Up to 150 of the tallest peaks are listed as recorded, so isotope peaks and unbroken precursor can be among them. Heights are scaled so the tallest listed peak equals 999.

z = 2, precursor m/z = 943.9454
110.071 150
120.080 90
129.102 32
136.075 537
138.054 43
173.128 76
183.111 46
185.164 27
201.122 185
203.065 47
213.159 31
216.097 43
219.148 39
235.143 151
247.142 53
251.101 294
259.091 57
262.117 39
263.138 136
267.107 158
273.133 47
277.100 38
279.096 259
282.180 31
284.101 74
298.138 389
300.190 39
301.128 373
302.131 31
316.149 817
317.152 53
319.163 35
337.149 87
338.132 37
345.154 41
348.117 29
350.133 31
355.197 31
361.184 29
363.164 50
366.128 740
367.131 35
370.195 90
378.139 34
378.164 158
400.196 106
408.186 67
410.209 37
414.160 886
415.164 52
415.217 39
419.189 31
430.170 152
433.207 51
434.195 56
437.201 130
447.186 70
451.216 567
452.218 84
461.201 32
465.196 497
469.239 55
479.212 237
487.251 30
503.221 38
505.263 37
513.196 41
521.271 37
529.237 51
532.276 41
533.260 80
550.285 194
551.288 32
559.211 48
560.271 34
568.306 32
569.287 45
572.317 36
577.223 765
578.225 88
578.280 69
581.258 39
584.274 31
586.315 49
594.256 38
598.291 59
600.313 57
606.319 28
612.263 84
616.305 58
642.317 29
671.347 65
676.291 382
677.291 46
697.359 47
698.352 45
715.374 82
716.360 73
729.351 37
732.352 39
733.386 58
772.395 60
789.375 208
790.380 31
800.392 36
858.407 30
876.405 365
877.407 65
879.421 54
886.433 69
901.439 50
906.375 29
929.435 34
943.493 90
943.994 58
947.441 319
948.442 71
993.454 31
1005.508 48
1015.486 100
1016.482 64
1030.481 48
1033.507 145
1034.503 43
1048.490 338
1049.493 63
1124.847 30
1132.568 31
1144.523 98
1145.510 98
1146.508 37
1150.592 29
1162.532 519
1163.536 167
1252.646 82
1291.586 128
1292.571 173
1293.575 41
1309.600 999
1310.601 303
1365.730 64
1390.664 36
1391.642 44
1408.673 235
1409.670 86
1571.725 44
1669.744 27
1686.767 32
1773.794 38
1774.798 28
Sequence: ISDYVFNTASLVYHEE - almost certain, 99%
Modifications: none; Share of listed intensity explained: 81%; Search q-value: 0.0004; Protein's organism: Homo sapiens; Order not fixed by the main ion series: none
Explained peaks:
m/z 1309.600: y11
m/z 414.160: y3
m/z 316.149: b3
m/z 577.223: y4
m/z 366.128: internal SDY
m/z 451.216: a4
m/z 136.075: immonium Y
m/z 1162.532: y10
m/z 465.196: internal SDYV
m/z 298.138: b3-H2O
m/z 676.291: y5
m/z 301.128: internal YH
m/z 876.405: y7
m/z 1048.490: y9
m/z 947.441: y8
m/z 1310.601: y11 M+1
m/z 251.101: internal DY-CO
m/z 279.096: internal DY
m/z 479.212: b4
m/z 1408.673: y12
m/z 789.375: y6
m/z 550.285: a5
m/z 201.122: b2
m/z 1292.571: y11-NH3
m/z 1163.536: y10 M+1
m/z 267.107: internal HE
m/z 378.164: internal DYV
m/z 430.170: internal YHE
m/z 235.143: internal YV-CO
m/z 110.071: immonium H
m/z 263.138: internal YV
m/z 1291.586: y11-H2O
m/z 400.196: internal VYH
m/z 1145.510: y10-NH3
m/z 1144.523: y10-H2O
m/z 120.080: immonium F
m/z 578.225: y4 M+1
m/z 1409.670: y12 M+1
m/z 452.218: a4 M+1
m/z 173.128: a2
m/z 948.442: y8 M+1
m/z 578.280: b5
m/z 877.407: y7 M+1
m/z 1049.493: y9 M+1
m/z 259.091: y2-H2O
m/z 317.152: b3 M+1
m/z 247.142: internal VF
m/z 415.164: y3 M+1
m/z 529.237: internal VYHE
m/z 363.164: internal FNT
m/z 559.211: y4-H2O
m/z 1030.481: y9-H2O
m/z 203.065: internal SD
m/z 273.133: internal YH-CO
m/z 677.291: y5 M+1
m/z 183.111: b2-H2O
m/z 1571.725: y13
m/z 1391.642: y12-NH3
m/z 216.097: internal NT
m/z 1293.575: y11-NH3 M+1
m/z 345.154: internal FNT-H2O
m/z 219.148: internal VF-CO
m/z 300.190: internal SLV
m/z 262.117: internal FN
m/z 1773.794: y15
m/z 277.100: y2
m/z 410.209: internal YVF
m/z 1146.508: y10-NH3 M+1
m/z 1390.664: y12-H2O
m/z 367.131: internal SDY M+1
m/z 560.271: b5-H2O
m/z 929.435: y8-H2O
m/z 461.201: b4-H2O
m/z 1686.767: y14
m/z 551.288: a5 M+1
m/z 993.454: b9-H2O
m/z 790.380: y6 M+1
m/z 302.131: internal YH M+1
m/z 282.180: internal SLV-H2O
m/z 213.159: internal LV
m/z 348.117: internal SDY-H2O
m/z 361.184: internal VFN
m/z 1774.798: y15 M+1
m/z 1669.744: y14-NH3
m/z 185.164: internal LV-CO

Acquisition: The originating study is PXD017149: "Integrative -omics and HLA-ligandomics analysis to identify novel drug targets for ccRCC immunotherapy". Sample: Homo sapiens. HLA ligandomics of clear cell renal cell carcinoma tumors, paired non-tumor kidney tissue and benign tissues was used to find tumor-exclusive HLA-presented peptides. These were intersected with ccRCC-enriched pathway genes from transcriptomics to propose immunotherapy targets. Conditions of this sample: material: tumor tissue; clinical group: clear cell renal cell carcinoma; extract: HLA class II peptides (Tü39 and L243 immunoprecipitation). Keep in mind that nobody digested this sample with a protease before measuring it. These are HCD spectra acquired on LTQ Orbitrap.